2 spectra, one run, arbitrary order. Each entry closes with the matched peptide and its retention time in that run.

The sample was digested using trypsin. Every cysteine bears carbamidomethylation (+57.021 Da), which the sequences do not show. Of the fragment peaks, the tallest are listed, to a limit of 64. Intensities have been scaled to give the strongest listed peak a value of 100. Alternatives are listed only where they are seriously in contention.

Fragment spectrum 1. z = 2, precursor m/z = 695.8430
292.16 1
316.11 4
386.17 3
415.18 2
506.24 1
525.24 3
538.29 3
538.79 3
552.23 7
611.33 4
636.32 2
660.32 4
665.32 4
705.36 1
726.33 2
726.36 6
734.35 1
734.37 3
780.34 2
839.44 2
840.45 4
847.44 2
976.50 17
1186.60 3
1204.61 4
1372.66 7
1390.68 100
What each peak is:
611.33 y5
726.36 y6 +D
839.44 y7 +I
976.50 y8 +H
538.29 y9 2+ +V
1204.61 y10 +E
660.32 y11 2+ +D
316.11 b3 +ADE
415.18 b4 +V
552.23 b5 +H
665.32 b6 +I
780.34 b7 +D
1186.60 y10-H2O
1390.68 precursor
538.79 y9 2+ M+1
Match: ADEVHIDTLSYK [0.99]
Elution time: 28.8 minutes

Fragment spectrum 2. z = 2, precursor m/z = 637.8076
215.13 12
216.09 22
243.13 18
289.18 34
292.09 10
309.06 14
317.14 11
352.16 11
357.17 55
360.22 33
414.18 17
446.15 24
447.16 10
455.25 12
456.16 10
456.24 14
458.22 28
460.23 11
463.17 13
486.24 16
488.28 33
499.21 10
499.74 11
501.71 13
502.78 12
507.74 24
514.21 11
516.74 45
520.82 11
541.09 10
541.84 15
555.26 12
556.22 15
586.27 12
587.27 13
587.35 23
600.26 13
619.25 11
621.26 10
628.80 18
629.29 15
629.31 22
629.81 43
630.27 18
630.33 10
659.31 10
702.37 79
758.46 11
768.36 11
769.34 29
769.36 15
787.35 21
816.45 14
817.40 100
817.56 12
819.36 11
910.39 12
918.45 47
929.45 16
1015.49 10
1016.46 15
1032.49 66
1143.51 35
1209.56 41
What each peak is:
289.18 y3 +AAK
360.22 y4 +A
488.28 y5 +Q
587.35 y6 +V
702.37 y7 +D
817.40 y8 +D
918.45 y9 +T
1032.49 y10 +N
516.74 y10 2+
243.13 b2 +LE
357.17 b3 +N
458.22 b4 +T
787.35 b7 +DDV
507.74 y10-H2O 2+
1143.51 y11-H2O
556.22 b5-NH3
769.34 b7-H2O
215.13 a2
628.80 precursor-H2O 2+
629.31 precursor-NH3 2+
216.09 int NT
446.15 int NTDD
Match: LENTDDVQAAAK [0.99]
Elution time: 10.0 minutes